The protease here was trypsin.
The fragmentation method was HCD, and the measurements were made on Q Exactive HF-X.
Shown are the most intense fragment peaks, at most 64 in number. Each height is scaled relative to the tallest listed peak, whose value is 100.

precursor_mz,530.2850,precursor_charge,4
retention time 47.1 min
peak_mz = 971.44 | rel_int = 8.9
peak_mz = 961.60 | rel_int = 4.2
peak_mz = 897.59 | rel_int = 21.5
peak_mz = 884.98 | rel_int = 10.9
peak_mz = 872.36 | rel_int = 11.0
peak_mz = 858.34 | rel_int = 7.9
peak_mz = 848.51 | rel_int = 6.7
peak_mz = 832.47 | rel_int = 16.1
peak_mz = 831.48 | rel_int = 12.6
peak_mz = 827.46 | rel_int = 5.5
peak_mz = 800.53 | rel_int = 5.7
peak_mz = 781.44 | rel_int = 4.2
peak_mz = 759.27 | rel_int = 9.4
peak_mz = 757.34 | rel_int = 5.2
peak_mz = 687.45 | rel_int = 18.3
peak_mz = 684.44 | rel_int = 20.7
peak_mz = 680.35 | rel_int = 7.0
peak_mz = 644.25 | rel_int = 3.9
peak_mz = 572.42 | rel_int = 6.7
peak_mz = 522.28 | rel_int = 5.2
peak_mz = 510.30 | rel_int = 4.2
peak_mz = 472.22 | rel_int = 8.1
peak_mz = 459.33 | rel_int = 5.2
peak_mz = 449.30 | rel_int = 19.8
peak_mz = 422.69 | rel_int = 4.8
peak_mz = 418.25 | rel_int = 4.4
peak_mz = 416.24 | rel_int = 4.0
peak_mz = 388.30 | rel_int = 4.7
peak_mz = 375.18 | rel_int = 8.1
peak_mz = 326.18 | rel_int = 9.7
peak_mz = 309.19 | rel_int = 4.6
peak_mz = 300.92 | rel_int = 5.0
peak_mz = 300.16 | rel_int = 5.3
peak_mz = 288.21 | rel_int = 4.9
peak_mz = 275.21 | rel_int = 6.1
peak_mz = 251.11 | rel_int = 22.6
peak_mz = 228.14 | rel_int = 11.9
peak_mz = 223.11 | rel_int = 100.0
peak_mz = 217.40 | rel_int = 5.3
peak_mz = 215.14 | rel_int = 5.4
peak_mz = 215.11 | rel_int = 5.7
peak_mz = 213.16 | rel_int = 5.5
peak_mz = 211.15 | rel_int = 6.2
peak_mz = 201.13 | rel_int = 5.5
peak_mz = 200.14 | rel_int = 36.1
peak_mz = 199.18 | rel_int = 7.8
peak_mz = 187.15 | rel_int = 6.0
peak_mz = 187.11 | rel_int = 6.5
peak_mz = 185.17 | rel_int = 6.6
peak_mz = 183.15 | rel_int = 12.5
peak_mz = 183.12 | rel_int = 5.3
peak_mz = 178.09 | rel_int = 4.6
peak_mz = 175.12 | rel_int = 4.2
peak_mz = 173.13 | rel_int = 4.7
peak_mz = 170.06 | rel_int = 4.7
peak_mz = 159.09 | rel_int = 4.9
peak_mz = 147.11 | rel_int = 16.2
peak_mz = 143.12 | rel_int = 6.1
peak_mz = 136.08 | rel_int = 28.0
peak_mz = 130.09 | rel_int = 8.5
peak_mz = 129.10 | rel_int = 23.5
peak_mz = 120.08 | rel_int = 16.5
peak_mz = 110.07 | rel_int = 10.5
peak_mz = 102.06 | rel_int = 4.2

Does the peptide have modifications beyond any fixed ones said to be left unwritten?
No, none to report.

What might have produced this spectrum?
SYVDGGYHDNIPIDLAIKK
How sure: confident

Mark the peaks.
110.07 = immonium H, 129.10 = y1-H2O, 130.09 = y1-NH3, 136.08 = immonium Y, 147.11 = y1, 183.15 = internal IP-CO, 187.11 = internal VD-CO, 200.14 = internal NI-CO, 211.15 = internal IP, 215.11 = internal VD, 223.11 = a2, 228.14 = internal NI, 251.11 = b2, 275.21 = y2, 300.16 = internal DLA, 326.18 = internal PID, 388.30 = y3, 449.30 = y8^2, 459.33 = y4, 510.30 = internal PIDLA, 572.42 = y5, 687.45 = y6, 800.53 = y7, 827.46 = y15^2, 884.98 = y16^2, 897.59 = y8

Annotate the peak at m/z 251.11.
The m/z 251.11 peak is b2, meaning the first 2 residues (SY), charge 1+.

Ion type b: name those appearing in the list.
b2.

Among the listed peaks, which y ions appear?
y1, y2, y3, y4, y5, y6, y7, y8, y15 and y16.